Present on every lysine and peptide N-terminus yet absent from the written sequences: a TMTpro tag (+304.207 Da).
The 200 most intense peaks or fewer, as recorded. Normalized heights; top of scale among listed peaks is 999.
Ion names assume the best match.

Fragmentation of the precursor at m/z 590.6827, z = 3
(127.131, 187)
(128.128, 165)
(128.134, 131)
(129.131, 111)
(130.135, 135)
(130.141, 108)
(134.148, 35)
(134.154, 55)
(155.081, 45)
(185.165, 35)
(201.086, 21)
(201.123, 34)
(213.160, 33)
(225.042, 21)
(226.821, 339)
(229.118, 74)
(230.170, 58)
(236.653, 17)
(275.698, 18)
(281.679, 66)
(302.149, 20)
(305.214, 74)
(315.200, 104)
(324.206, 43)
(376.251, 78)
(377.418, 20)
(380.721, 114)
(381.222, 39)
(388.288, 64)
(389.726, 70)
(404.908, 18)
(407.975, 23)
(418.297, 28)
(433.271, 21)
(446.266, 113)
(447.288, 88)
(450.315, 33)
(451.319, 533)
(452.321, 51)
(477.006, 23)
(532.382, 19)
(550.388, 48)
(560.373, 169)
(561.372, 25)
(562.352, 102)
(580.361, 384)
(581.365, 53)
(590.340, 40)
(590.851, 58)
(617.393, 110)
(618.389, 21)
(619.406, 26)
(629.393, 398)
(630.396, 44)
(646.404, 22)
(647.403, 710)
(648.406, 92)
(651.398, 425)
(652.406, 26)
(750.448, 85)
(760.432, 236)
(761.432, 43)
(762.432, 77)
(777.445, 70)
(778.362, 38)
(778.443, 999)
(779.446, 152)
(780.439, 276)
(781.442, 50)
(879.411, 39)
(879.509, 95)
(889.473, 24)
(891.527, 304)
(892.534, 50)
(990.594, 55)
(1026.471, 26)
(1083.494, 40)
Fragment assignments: 451.319 [y_1], 580.361 [y_2], 651.398 [y_3], 780.439 [y_4], 879.509 [y_5], 376.251 [b_1], 447.288 [b_2], 560.373 [b_3], 647.403 [b_4], 778.443 [b_5], 891.527 [b_6], 990.594 [b_7], 562.352 [y_2-18], 281.679 [y_2-18(2+)], 762.432 [y_4-18], 629.393 [b_4-18], 760.432 [b_5-18], 532.382 [a_3], 619.406 [a_4], 750.448 [a_5], 185.165 [IV-28 internal], 201.086 [EA internal], 201.123 [LS internal], 213.160 [IV internal], 229.118 [VE internal], 305.214 [intact tag], 127.131 [tag reporter], 128.128 [tag reporter], 128.134 [tag reporter], 129.131 [tag reporter], 130.135 [tag reporter], 130.141 [tag reporter], 134.148 [tag reporter], 134.154 [tag reporter], 452.321 [y_1+i], 561.372 [b_3+i], 581.365 [y_2+i], 630.396 [b_4-18+i], 648.406 [b_4+i], 652.406 [y_3+i], 761.432 [b_5-18+i], 779.446 [b_5+i], 781.442 [y_4+i], 892.534 [b_6+i]
Interpretation: AALSMIVEAEK
Confidence in the match: firm
Close rivals: none
Mods: only the fixed ones; Molecular formula: C66[13C]14H138N14[15N]4O23S; Matched intensity: 80%; Backbone bonds with an ion: 10 of 10; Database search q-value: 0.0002

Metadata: Proteins were cut into peptides with trypsin. The instrument used was Orbitrap Fusion Lumos.